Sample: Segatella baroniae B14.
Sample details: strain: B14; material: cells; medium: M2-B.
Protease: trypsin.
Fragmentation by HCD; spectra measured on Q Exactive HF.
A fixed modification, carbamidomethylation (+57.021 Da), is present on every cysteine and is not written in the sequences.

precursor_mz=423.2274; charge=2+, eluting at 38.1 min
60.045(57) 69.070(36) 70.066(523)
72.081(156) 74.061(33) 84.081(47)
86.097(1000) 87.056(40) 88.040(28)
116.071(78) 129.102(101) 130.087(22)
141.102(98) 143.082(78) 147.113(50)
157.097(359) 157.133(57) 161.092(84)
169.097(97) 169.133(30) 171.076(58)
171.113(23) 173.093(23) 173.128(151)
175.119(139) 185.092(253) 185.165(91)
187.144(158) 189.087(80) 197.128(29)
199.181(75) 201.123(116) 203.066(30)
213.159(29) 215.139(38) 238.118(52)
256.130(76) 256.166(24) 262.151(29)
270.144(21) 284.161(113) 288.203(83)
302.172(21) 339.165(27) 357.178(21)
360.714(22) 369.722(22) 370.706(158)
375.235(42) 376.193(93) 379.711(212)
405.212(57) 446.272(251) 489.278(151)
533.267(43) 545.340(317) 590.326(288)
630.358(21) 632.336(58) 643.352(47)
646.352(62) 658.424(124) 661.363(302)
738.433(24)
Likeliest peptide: SQNLDIR (0.65)
Measured neutral mass: 844.440 Da
Annotation: 86.097: immonium L/I | 379.711: y6++ | 370.706: y6-H2O++ | 175.119: y1+ | 288.203: y2+ | 60.045: a1+ | 87.056: immonium N | 88.040: immonium D | 630.358: y5+
Further peaks fit a co-eluting peptide: STIVATVR/2 at m/z 423.76, with 189.087: b2+ | 302.172: b3+ | 375.235: y3+ | 446.272: y4+ | 545.340: y5+ | 658.424: y6+